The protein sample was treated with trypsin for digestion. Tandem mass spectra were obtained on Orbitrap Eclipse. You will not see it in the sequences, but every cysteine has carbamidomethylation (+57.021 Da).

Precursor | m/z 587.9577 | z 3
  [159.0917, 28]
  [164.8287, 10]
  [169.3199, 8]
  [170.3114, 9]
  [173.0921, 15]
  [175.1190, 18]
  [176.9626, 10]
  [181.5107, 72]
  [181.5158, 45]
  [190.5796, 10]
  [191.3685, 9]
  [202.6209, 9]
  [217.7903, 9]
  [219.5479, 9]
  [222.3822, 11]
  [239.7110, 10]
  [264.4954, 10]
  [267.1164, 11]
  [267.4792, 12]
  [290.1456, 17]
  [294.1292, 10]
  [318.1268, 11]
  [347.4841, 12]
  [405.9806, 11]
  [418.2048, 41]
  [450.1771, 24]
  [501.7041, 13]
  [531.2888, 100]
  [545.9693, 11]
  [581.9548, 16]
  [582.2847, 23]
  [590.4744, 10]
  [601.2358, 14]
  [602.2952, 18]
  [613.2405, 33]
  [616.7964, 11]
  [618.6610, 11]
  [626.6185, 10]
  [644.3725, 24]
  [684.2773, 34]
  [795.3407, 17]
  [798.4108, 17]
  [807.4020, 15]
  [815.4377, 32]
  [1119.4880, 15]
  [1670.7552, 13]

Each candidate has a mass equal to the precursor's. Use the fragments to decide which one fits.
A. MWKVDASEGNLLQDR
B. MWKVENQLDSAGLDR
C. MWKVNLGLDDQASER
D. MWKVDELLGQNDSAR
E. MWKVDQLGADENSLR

Option: A; peptide: MWKVDASEGNLLQDR.

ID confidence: very strong
Fragment matches:
175.1190  y1
290.1456  y2
418.2048  y3
531.2888  y4
644.3725  y5
815.4377  y7
318.1268  b2
798.4108  y7-17
807.4020  y14-17^2
581.9548  prec-18^3
582.2847  prec-17^3
159.0917  immonium W